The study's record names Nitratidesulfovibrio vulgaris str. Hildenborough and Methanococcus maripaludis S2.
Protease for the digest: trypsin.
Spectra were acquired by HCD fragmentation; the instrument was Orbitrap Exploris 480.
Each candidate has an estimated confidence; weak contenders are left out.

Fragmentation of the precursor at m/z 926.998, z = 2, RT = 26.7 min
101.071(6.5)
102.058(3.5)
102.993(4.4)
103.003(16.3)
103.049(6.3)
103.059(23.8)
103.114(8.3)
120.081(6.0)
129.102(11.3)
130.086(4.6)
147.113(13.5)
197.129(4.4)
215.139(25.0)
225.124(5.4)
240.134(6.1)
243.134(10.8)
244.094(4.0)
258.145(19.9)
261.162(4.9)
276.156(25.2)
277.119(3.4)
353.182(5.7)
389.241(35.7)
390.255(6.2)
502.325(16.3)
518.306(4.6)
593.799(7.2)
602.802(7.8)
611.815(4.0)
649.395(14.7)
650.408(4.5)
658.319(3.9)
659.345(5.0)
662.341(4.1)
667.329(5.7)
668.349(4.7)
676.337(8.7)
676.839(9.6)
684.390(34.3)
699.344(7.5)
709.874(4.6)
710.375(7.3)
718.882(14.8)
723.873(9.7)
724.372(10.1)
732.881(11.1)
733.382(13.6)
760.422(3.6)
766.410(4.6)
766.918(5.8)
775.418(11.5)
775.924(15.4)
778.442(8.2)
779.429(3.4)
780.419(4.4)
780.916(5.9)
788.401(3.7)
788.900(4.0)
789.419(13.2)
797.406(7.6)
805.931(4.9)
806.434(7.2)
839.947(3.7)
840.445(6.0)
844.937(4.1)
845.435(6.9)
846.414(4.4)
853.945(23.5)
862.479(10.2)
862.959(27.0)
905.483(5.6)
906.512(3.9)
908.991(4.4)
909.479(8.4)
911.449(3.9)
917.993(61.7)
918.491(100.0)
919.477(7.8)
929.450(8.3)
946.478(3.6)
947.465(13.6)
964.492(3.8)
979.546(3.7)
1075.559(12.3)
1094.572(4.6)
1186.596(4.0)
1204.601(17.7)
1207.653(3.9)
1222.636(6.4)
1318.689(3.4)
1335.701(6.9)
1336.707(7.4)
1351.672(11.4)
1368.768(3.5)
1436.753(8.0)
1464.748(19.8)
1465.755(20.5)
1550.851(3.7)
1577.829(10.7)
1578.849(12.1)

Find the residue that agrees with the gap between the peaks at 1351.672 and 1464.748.
Peak-to-peak difference 113.076; matches leucine or isoleucine (L/I), residue mass 113.084.

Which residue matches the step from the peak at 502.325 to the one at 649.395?
For a gap of 147.070, the match is phenylalanine (F), with residue mass 147.068.

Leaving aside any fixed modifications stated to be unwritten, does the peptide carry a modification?
No, none.

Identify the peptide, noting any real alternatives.
EIQDGRFTKEFLLEK
Confidence in the match: 99%

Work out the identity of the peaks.
Q immonium: 101.071
F immonium: 120.081
y1-H2O: 129.102
y1-NH3: 130.086
y1: 147.113
a2: 215.139
b2-H2O: 225.124
b2: 243.134
internal QD: 244.094
y2-H2O: 258.145
internal FL: 261.162
y2: 276.156
internal EF: 277.119
b3-H2O: 353.182
y3: 389.241
y4: 502.325
b10-H2O++: 593.799
b10++: 602.802
y5: 649.395
b11-H2O++: 667.329
b11++: 676.337
b11++ 13C: 676.839
y11++: 684.390
b6: 699.344
b12-H2O++: 723.873
b12-NH3++: 724.372
b12++: 732.881
y12-NH3++: 733.382
y6-H2O: 760.422
y6: 778.442
b13-H2O++: 780.419
b13-NH3++: 780.916
b13++: 789.419
y13++: 805.931
y13++ 13C: 806.434
b14-H2O++: 844.937
b14-NH3++: 845.435
b7: 846.414
b14++: 853.945
y14++: 862.479
precursor-H2O++: 917.993
precursor-NH3++: 918.491
b8-H2O: 929.450
b8: 947.465
b9: 1075.559
b10-H2O: 1186.596
b10: 1204.601
b11: 1351.672
a12: 1436.753
b12: 1464.748
b12 13C: 1465.755
b13: 1577.829

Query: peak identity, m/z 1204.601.
The ion at m/z 1204.601 is b10, corresponding to the first 10 residues (EIQDGRFTKE), charge 1+.

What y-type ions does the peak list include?
y1, y2, y3, y4, y5, y6, y11, y13 and y14.